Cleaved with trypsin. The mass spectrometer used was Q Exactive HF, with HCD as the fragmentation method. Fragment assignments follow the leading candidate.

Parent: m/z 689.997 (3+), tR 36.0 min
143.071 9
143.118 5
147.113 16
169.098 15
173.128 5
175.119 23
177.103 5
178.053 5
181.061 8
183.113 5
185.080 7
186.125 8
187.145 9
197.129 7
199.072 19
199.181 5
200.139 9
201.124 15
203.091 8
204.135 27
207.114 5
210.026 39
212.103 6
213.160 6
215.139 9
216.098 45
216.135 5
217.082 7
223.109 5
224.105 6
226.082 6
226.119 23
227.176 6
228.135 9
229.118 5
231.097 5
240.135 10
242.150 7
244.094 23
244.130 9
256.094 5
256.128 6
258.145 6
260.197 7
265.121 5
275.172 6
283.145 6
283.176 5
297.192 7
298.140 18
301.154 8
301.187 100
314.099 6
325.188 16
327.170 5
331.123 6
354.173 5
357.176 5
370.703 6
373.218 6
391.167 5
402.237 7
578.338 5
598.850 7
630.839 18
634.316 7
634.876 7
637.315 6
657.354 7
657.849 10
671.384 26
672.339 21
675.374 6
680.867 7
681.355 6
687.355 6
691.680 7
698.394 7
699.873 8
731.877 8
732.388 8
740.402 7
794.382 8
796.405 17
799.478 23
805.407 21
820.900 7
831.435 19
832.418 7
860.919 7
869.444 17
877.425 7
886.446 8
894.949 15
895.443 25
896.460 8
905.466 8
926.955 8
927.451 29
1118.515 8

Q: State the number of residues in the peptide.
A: The peptide has 18 residues.

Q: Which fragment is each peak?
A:
| m/z | ion |
|---|---|
| 147.113 | y1 |
| 204.135 | y2 |
| 301.187 | y3 |
| 402.237 | y4 |
| 630.839 | y11++ |
| 731.877 | y13++ |
| 805.407 | y14++ |
| 869.444 | y15++ |
| 926.955 | y16++ |
| 216.098 | b2 |
| 331.123 | b3 |
| 186.125 | y2-H2O |
| 283.176 | y3-H2O |
| 740.402 | y7-NH3 |
| 370.703 | y7-NH3++ |
| 699.873 | y13-CH4SO++ |
| 796.405 | y14-H2O++ |
| 860.919 | y15-NH3++ |
| 894.949 | y16-CH4SO++ |
| 199.072 | b2-NH3 |
| 314.099 | b3-NH3 |
| 256.128 | internal TPG |
| 327.170 | internal QTP |
| 895.443 | y16-CH4SO++ isotope |

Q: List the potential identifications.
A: SQDQFSDM[Oxidation]RISINQTPGK
Confidence in the match: 0.99

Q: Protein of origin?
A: LIM domain only protein 7 (LMO7, Q8WWI1), residues 1034 to 1051.

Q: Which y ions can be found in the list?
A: y1, y2, y3, y4, y11, y13, y14, y15 and y16.

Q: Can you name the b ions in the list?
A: b2 and b3.

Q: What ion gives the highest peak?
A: Assignment for m/z 301.187: y3, i.e. the last 3 residues (PGK), charge 1+.